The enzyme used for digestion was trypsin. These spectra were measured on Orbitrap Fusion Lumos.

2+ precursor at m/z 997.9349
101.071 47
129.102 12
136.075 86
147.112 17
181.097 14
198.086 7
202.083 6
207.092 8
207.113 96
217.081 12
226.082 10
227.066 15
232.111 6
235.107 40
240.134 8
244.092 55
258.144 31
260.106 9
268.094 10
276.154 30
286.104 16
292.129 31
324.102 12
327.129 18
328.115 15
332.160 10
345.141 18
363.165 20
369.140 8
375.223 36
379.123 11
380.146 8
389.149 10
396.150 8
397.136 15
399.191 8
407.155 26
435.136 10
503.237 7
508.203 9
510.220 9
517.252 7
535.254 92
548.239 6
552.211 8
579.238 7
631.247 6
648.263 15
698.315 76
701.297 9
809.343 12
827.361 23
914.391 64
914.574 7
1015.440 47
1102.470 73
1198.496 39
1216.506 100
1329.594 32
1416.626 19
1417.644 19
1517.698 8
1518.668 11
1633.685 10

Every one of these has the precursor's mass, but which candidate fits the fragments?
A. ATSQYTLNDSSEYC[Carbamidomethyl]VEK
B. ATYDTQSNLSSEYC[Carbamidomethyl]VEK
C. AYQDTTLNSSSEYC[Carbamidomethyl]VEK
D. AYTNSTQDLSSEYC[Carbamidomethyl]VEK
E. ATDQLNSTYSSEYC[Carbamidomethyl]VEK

C, which is AYQDTTLNSSSEYC[Carbamidomethyl]VEK.

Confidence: 99%
Peak labels: 101.071 (imm. Q), 129.102 (y1-H2O), 136.075 (imm. Y), 147.112 (y1), 202.083 (internal NS), 207.113 (a2), 217.081 (internal DT), 232.111 (internal C[Carbamidomethyl]V-CO), 235.107 (b2), 244.092 (internal QD), 258.144 (y2-H2O), 260.106 (internal C[Carbamidomethyl]V), 276.154 (y2), 292.129 (internal YQ), 324.102 (internal YC[Carbamidomethyl]), 327.129 (internal QDT-H2O), 345.141 (internal QDT), 363.165 (b3), 375.223 (y3), 380.146 (internal SEY), 389.149 (internal C[Carbamidomethyl]VE), 407.155 (internal YQD), 508.203 (internal YQDT), 535.254 (y4), 552.211 (internal EYC[Carbamidomethyl]V), 579.238 (b5), 698.315 (y5), 809.343 (y6-H2O), 827.361 (y6), 914.391 (y7), 1416.626 (y12)